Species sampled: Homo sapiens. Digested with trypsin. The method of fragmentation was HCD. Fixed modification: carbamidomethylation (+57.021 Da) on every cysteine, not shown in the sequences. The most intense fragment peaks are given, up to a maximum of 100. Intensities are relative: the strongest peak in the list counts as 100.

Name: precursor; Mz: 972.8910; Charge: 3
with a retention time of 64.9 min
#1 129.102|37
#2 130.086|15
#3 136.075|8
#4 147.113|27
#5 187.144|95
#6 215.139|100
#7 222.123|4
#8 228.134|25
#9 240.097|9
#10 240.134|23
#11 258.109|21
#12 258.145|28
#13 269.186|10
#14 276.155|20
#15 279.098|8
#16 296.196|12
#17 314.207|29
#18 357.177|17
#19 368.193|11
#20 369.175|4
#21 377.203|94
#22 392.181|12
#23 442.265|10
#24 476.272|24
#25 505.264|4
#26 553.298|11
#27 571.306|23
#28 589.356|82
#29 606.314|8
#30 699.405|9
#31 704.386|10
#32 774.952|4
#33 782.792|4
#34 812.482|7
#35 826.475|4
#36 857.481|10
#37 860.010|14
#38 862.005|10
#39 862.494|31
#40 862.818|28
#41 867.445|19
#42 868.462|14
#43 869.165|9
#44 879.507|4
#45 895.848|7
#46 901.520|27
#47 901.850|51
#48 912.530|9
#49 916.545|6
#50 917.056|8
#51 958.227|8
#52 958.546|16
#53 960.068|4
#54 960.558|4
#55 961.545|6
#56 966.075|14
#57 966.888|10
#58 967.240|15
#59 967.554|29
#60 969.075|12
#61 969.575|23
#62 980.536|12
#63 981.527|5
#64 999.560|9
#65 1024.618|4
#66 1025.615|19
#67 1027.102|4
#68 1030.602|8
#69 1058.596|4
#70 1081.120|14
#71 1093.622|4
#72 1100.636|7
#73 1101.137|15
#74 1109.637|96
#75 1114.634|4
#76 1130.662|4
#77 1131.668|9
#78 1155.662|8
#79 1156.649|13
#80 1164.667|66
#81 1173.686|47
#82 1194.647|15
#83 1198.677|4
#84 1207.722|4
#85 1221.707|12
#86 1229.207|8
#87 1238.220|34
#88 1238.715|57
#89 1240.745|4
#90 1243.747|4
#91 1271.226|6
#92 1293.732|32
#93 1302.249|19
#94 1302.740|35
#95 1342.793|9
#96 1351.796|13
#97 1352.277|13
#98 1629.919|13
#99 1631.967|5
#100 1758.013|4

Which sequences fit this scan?
TLVQEKGTEVLAVRVVTLLYDLVTEK
Est. probability: 0.99
Runners-up: none

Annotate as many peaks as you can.
y1-H2O+ at 129.10 | y1-NH3+ at 130.09 | imm. Y at 136.08 | y1+ at 147.11 | a2+ at 187.14 | b2+ at 215.14 | int VQ at 228.13 | int QE-H2O at 240.10 | int QE at 258.11 | y2-H2O+ at 258.15 | y2+ at 276.16 | int YD at 279.10 | b3-H2O+ at 296.20 | b3+ at 314.21 | int VQE at 357.18 | y3+ at 377.20 | int LYD at 392.18 | b4+ at 442.27 | y4+ at 476.27 | int LLYD at 505.26 | b5-H2O+ at 553.30 | b5+ at 571.31 | y5+ at 589.36 | b6+ at 699.41 | y6+ at 704.39 | y13++ at 774.95 | b15++ at 812.48 | b8+ at 857.48 | y15++ at 860.01 | b16++ at 862.01 | y7+ at 867.45 | y24+++ at 901.52 | y24+++ isotope at 901.85 | b17++ at 912.53 | y16++ at 916.55 | b18-H2O++ at 960.07 | b18-NH3++ at 960.56 | y17++ at 966.08 | precursor-H2O+++ at 966.89 | b18++ at 969.08 | b18++ isotope at 969.58 | y8+ at 980.54 | b19++ at 1025.62 | y18++ at 1030.60 | y19++ at 1081.12 | y9+ at 1093.62 | y20-H2O++ at 1100.64 | y20-NH3++ at 1101.14 | y20++ at 1109.64 | b21-H2O++ at 1155.66 | b21++ at 1164.67 | y21++ at 1173.69 | y10+ at 1194.65 | b11+ at 1198.68 | y22-H2O++ at 1229.21 | y22++ at 1238.22 | y22++ isotope at 1238.72 | y11+ at 1293.73 | y23++ at 1302.25 | y23++ isotope at 1302.74 | y24++ at 1351.80